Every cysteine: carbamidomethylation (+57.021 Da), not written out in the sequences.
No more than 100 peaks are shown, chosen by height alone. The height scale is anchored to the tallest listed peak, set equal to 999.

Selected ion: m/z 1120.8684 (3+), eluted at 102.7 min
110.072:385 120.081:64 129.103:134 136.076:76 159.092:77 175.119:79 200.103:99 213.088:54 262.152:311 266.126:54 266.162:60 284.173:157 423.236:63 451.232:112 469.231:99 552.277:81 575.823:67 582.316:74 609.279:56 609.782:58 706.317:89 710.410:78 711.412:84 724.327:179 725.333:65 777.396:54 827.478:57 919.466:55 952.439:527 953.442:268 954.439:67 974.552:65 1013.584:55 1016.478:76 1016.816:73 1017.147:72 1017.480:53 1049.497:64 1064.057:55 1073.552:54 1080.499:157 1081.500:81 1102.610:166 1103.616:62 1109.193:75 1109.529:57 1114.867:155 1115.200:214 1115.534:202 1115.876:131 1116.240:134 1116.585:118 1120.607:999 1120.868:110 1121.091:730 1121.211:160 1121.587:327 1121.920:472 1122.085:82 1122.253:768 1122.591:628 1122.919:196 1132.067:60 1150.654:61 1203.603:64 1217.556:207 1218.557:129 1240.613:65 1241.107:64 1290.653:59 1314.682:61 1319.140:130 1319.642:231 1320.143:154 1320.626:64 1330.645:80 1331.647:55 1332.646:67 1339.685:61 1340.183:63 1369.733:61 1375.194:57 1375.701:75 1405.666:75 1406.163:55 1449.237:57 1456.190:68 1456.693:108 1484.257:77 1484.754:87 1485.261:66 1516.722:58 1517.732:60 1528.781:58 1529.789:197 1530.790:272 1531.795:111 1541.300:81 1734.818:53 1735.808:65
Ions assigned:
110.072 imm H
136.076 imm Y
159.092 imm W
175.119 y1+
213.088 DP internal
262.152 y2+
266.126 HQ internal
423.236 a4+
451.232 b4+
552.277 b5+
609.279 y10++
609.782 y10++ isotope
706.317 b7-H2O+
724.327 b7+
725.333 b7+ isotope
952.439 y8+
953.442 y8+ isotope
954.439 y8+ 2nd isotope
1016.478 y26+++
1016.816 y26+++ isotope
1017.147 y26+++ 2nd isotope
1017.480 y26+++ 3rd isotope
1049.497 b10+
1080.499 y9+
1081.500 y9+ isotope
1114.867 parent-H2O+++
1115.200 parent-H2O+++ isotope
1115.534 parent-H2O+++ 2nd isotope
1115.876 parent-H2O+++ 3rd isotope
1120.868 parent+++
1121.211 parent+++ isotope
1217.556 y10+
1218.557 y10+ isotope
1319.140 y22++
1319.642 y22++ isotope
1320.143 y22++ 2nd isotope
1330.645 y11+
1331.647 y11+ isotope
1332.646 b13-H2O+
1516.722 y12+
1517.732 y12+ isotope
Plausible peptides: {"ELAHTGDPDLTLSYLSMWLHQPYVESDSR": "almost certain, 99%"}
PTMs: none | Mass error: +1.9 ppm | Intensity explained: 39% | Bonds covered: 12 of 28 | Source protein: Cyclin-dependent kinase 2-interacting protein (CINP, Q9BW66) | Protein's organism: Homo sapiens | Measured neutral mass: 3359.583 Da

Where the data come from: The origin of the sample is Homo sapiens. Sample conditions: material: bladder tissue; method: LC-MS/MS, Q Exactive HF. Digestion of the proteins employed trypsin. MS2 fragmentation method: HCD.